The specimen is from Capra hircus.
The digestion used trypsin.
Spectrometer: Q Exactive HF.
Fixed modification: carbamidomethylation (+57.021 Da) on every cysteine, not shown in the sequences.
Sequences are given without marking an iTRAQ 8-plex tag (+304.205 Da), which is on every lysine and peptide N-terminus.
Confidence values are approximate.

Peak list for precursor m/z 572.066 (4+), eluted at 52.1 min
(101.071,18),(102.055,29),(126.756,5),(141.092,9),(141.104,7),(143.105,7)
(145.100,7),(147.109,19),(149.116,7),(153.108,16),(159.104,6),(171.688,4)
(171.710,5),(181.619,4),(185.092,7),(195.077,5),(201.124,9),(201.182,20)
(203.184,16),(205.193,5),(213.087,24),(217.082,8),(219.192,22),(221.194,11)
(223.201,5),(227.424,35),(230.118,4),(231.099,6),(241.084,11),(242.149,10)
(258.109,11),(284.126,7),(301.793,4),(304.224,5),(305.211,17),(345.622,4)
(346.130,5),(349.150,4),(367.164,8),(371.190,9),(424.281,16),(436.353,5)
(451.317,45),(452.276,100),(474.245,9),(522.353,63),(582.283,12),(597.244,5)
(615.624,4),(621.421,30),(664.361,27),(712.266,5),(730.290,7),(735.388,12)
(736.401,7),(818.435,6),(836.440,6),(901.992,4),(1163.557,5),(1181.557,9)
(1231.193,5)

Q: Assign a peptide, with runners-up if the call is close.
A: FPDATETDLQELVAK
Posterior probability: 99%

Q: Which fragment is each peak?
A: imm. Q at 101.071, imm. E at 102.055, intact tag at 305.211, int(LQE) at 371.190, a1 at 424.281, y1 at 451.317, b1 at 452.276, y2 at 522.353, y3 at 621.421, b3 at 664.361, b4 at 735.388, b5-H2O at 818.435, b5 at 836.440, b8-H2O at 1163.557, b8 at 1181.557

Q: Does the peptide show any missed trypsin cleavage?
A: There are none.